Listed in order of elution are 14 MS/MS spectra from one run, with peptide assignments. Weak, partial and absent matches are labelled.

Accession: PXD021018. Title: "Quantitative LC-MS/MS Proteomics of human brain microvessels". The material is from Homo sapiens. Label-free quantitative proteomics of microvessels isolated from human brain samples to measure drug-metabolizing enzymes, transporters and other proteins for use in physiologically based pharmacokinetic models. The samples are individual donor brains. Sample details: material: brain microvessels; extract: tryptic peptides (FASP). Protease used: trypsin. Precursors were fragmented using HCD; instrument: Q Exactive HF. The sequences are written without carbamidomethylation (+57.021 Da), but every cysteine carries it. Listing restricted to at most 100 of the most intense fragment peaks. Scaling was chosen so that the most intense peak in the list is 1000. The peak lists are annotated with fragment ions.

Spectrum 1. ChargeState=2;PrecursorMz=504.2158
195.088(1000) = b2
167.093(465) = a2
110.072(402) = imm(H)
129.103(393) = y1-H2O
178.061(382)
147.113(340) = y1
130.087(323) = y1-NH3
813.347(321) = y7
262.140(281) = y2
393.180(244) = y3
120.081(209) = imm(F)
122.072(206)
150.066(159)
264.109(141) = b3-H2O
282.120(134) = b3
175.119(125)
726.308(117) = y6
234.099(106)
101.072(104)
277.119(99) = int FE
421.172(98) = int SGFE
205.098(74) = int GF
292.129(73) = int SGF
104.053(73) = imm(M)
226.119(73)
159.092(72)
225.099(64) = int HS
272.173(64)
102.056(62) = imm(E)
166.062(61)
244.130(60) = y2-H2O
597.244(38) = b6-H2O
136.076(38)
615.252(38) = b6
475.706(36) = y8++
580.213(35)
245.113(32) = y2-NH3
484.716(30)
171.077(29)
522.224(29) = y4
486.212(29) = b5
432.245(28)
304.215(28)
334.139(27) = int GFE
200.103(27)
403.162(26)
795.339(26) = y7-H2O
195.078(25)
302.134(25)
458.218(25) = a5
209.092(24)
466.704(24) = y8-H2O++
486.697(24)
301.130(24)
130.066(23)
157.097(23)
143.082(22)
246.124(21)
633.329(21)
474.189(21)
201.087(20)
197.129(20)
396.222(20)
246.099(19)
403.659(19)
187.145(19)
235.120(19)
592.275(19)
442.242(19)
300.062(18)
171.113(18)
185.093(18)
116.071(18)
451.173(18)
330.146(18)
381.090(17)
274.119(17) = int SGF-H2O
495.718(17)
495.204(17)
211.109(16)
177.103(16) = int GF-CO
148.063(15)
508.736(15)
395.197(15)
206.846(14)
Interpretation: GHSGFEMDK
Match confidence: 0.99
Precursor error: -0.8 ppm
Taxon: Homo sapiens

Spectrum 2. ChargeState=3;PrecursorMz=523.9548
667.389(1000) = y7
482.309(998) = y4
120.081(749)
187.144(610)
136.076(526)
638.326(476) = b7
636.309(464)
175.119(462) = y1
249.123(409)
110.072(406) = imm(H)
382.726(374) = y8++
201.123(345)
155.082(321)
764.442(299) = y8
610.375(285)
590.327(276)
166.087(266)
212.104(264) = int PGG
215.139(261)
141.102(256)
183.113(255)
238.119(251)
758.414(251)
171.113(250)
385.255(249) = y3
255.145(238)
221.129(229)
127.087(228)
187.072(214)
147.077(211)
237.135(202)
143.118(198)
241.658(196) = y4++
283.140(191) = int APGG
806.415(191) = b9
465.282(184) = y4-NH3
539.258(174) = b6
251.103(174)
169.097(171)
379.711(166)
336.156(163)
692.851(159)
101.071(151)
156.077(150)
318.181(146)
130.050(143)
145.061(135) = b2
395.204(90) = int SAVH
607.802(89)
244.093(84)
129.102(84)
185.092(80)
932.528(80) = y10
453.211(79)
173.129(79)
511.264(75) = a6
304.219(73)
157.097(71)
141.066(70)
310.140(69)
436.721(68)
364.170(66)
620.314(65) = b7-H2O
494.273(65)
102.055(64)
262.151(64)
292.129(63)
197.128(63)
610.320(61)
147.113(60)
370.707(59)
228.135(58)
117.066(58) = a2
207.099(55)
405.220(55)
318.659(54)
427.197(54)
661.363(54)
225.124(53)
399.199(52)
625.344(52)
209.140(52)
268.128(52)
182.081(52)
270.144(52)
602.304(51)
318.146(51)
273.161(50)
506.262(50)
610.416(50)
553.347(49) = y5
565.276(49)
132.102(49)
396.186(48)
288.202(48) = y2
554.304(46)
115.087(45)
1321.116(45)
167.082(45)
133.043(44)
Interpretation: GSSAVHVPAPGGAPPIR
Match confidence: 0.99
Precursor error: +0.2 ppm
Taxon: Homo sapiens

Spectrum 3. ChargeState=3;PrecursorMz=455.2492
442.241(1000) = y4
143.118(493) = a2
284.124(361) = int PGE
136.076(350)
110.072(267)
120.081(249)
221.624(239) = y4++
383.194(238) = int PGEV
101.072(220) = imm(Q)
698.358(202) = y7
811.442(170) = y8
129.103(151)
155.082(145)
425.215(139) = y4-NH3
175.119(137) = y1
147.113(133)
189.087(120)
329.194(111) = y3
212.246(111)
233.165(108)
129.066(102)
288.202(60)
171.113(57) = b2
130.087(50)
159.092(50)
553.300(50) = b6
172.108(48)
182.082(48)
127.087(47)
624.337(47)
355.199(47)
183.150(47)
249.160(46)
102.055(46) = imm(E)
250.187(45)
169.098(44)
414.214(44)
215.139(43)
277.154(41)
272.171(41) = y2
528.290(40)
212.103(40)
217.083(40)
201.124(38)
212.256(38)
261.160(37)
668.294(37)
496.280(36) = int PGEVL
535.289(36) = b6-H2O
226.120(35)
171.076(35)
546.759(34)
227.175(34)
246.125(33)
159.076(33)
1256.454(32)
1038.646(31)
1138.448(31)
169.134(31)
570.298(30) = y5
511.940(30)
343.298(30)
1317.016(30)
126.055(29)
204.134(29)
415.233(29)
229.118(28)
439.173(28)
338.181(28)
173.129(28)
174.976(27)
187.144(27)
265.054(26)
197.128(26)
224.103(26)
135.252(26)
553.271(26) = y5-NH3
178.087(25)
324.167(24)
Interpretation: GLPGEVLGAQP[Oxidation]GPR
Match confidence: 0.90
Precursor error: +0.2 ppm
Taxon: Homo sapiens

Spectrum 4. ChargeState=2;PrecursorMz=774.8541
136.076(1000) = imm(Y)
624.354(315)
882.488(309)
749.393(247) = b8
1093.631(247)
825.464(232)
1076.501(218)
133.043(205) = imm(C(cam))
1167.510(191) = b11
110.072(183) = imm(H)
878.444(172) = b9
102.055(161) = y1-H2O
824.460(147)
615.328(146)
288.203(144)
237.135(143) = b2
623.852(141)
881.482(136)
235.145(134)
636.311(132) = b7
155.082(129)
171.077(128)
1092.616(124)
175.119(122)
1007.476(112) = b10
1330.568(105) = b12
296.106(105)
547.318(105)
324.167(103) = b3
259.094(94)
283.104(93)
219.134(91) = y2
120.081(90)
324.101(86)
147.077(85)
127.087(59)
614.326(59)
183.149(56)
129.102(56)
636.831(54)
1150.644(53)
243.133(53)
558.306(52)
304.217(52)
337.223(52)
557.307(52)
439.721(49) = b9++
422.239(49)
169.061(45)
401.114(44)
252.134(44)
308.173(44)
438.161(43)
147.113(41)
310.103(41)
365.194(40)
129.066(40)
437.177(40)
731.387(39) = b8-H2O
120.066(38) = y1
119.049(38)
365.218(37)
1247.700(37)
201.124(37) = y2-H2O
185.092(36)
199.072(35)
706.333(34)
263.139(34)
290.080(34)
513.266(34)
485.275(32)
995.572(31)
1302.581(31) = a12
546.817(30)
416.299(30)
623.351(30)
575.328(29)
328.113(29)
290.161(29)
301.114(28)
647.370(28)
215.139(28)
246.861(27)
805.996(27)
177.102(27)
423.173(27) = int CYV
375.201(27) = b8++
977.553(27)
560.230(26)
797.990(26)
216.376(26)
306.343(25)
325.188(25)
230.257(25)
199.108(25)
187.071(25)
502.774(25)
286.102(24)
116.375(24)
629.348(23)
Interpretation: VHSPSGALEECYVT
Match confidence: 0.99
Precursor error: +0.7 ppm
Taxon: Homo sapiens

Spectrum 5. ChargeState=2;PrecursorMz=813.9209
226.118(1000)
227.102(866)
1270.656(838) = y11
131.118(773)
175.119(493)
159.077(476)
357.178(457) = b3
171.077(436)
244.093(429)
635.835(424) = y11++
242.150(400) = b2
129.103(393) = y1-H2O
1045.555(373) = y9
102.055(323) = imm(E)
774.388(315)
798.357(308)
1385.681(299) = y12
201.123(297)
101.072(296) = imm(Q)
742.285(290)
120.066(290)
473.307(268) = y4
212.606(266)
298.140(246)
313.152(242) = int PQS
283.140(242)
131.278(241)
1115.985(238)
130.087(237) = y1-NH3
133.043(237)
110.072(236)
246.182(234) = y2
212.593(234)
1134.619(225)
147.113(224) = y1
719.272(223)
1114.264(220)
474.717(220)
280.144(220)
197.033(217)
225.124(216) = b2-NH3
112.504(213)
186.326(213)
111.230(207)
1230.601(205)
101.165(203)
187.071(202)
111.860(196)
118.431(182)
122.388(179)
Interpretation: LQDPQSQELDVQVK
Match confidence: 0.90
Precursor error: +0.7 ppm
Taxon: Homo sapiens

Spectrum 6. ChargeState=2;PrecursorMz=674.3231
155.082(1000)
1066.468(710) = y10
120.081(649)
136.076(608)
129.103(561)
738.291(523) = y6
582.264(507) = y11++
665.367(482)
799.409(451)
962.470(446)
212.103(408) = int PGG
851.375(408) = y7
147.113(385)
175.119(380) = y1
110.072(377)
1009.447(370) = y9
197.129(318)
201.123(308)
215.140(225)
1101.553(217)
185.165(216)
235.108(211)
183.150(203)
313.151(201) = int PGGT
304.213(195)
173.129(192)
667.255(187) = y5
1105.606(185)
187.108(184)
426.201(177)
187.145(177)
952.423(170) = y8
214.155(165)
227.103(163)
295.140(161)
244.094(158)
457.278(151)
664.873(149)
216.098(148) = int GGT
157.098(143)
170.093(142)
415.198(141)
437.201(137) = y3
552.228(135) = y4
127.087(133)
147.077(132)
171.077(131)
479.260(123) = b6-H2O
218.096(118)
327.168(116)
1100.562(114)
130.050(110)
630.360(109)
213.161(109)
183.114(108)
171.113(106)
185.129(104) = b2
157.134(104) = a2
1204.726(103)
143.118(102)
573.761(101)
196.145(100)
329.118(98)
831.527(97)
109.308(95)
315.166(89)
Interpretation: LAPGGTLADDMMR
Match confidence: 0.99
Precursor error: -0.5 ppm
Taxon: Homo sapiens

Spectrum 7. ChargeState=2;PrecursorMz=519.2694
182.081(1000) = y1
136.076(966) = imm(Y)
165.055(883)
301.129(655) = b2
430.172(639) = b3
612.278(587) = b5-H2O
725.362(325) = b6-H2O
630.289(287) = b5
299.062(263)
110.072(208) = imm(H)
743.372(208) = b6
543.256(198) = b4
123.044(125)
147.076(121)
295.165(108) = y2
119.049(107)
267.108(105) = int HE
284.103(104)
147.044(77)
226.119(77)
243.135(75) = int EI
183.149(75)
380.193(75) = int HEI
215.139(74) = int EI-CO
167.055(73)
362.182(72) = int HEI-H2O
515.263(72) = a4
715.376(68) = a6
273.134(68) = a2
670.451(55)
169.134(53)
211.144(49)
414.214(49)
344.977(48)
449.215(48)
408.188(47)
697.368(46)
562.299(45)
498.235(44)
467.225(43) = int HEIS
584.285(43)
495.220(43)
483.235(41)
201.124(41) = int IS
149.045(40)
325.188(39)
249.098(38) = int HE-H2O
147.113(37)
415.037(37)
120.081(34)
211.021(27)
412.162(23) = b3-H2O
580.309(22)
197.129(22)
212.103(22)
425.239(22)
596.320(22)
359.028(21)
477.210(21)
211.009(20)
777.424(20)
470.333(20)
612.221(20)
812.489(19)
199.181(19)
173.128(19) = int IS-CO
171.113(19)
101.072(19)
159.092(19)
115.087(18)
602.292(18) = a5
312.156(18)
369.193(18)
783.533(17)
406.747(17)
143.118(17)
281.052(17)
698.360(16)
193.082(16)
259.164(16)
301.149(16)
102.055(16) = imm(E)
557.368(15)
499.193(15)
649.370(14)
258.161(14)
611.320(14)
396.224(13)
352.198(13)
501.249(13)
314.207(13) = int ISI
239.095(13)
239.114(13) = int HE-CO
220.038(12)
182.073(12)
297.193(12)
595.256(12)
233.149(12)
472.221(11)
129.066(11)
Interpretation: YHEISIIY
Match confidence: 0.99
Precursor error: +1.3 ppm
Taxon: Homo sapiens

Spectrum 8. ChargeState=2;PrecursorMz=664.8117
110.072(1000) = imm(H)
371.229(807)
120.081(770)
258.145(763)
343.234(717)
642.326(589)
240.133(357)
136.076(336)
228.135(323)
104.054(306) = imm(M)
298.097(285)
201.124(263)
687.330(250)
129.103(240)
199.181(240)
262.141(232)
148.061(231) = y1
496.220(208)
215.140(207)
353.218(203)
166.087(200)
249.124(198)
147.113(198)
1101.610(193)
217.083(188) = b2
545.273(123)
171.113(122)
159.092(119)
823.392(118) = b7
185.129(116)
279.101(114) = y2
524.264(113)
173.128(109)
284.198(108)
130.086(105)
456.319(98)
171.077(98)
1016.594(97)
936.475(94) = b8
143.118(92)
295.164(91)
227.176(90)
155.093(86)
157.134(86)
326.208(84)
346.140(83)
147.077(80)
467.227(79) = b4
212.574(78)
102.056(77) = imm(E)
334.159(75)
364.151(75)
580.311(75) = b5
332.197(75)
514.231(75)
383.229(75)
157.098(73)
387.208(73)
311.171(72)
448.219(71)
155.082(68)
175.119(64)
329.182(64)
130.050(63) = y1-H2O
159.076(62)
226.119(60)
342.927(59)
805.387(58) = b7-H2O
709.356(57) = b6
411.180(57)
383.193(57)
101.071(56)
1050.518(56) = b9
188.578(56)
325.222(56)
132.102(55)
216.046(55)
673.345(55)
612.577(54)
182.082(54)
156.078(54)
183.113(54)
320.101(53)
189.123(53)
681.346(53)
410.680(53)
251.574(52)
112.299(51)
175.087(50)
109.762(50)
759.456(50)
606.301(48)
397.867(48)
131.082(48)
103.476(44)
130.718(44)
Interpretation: SELHIENLNME
Match confidence: 0.95
Precursor error: +0.8 ppm
Taxon: Homo sapiens

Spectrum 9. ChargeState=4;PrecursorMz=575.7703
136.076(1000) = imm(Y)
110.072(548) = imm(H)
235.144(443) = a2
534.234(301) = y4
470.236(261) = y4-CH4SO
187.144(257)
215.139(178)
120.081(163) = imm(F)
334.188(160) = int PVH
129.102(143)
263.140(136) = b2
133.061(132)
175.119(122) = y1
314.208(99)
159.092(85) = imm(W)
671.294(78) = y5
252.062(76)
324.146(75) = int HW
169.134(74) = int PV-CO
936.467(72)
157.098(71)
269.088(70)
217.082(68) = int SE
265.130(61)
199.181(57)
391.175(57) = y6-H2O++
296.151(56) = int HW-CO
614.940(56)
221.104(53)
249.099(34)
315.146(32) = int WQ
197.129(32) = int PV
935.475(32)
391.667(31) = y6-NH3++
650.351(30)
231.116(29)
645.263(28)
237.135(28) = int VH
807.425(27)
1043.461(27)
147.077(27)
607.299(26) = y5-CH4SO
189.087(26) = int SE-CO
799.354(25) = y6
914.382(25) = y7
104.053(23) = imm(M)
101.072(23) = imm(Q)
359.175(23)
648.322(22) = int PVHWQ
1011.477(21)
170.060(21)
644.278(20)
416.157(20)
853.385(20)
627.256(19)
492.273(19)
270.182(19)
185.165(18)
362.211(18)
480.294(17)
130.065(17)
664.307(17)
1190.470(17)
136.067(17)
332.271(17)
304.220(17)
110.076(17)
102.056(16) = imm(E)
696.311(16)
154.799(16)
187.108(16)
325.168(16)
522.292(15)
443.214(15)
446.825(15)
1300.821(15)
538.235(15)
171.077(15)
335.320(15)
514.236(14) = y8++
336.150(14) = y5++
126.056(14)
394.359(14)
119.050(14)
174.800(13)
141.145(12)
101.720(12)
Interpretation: VYPVHWQFSELDQHPM[Oxidation]DR
Match confidence: 0.55
Alternative assignments: VYPVHWQFSELDQHP[Oxidation]MDR (0.30)
Localization is not certain.
Taxon: Homo sapiens

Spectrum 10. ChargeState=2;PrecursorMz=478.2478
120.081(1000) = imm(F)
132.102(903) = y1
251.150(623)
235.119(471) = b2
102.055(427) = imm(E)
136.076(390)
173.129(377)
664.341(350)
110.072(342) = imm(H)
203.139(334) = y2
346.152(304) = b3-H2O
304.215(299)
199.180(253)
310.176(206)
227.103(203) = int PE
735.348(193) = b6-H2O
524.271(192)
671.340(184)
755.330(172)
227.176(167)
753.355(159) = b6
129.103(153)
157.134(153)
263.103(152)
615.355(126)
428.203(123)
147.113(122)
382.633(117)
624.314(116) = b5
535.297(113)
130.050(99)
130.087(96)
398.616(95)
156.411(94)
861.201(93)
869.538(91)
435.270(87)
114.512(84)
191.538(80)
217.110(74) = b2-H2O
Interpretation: HPELFEAL
Match confidence: 0.95
Precursor error: -0.0 ppm
Taxon: Homo sapiens

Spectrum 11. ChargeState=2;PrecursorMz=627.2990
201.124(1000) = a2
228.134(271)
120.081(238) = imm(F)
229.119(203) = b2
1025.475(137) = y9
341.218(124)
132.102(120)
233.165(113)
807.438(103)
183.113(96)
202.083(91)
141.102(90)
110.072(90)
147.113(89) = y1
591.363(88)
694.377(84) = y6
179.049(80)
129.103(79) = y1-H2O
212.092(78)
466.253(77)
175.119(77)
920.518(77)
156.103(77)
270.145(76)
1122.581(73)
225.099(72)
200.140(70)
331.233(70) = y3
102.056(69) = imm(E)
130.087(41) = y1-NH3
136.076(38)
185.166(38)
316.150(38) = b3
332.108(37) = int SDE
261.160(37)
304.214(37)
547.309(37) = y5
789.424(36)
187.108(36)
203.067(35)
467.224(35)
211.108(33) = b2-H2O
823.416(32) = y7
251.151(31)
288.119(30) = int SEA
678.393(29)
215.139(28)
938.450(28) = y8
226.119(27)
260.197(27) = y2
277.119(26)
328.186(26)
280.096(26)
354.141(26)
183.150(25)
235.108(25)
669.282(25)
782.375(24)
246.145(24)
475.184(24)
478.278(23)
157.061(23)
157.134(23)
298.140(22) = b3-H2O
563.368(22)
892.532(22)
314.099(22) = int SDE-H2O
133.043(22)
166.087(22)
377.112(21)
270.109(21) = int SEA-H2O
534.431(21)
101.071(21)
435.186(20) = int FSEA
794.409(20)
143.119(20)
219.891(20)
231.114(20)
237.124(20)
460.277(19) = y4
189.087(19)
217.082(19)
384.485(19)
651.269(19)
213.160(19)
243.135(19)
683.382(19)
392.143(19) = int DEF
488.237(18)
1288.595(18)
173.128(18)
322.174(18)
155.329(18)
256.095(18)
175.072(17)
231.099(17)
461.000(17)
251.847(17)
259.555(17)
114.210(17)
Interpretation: DISDEFSEAIK
Match confidence: 0.99
Precursor error: +0.9 ppm
Taxon: Homo sapiens

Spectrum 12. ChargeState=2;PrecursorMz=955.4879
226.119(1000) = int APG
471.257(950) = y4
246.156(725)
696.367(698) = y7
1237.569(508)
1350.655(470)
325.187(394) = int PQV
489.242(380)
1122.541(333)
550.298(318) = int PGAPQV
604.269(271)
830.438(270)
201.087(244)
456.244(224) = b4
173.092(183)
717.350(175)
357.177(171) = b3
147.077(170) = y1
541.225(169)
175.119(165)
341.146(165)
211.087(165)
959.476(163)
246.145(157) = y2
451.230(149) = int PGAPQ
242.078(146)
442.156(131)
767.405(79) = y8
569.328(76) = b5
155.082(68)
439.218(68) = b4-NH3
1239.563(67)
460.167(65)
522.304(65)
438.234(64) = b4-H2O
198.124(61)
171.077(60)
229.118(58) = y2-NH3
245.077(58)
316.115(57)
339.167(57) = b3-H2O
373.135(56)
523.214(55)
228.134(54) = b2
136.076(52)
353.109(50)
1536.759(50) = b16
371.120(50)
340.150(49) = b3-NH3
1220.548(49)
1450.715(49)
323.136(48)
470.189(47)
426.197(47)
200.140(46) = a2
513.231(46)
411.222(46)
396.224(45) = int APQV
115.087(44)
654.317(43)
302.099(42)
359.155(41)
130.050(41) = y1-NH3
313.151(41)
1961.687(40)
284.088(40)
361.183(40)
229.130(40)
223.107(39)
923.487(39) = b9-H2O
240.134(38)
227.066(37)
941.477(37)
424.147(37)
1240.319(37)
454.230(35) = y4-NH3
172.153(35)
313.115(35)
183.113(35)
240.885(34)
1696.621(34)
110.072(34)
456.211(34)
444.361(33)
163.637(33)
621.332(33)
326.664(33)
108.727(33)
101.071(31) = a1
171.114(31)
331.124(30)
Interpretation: QVEVIVDTGAMAPGAPQVQ
Match confidence: 0.95
Precursor error: -0.1 ppm
Taxon: Homo sapiens

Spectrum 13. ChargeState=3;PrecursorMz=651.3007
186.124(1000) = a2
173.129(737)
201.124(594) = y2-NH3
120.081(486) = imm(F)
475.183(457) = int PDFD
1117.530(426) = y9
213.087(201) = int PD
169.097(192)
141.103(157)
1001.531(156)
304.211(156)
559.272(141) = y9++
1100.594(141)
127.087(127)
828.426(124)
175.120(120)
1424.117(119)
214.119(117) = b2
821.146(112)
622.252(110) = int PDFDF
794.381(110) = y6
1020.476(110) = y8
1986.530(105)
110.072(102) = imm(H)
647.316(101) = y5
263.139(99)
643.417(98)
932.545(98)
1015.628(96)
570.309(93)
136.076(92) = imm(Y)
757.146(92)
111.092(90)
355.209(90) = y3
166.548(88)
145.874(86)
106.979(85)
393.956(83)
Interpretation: NVPDFDFPPEFYEHAK
Match confidence: 0.90
Precursor error: +0.7 ppm
Taxon: Homo sapiens

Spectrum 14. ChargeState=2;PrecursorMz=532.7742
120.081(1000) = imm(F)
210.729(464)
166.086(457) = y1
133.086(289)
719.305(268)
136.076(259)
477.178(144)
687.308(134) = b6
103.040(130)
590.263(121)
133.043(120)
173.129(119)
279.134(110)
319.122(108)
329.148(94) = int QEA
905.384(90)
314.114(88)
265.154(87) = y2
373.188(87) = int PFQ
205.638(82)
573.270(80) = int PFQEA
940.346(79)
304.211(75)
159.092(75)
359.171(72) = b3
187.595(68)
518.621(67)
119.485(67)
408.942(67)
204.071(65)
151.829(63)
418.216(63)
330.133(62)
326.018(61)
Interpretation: NPFQEAIVF
Match confidence: 0.98
Precursor error: +0.0 ppm
Taxon: Homo sapiens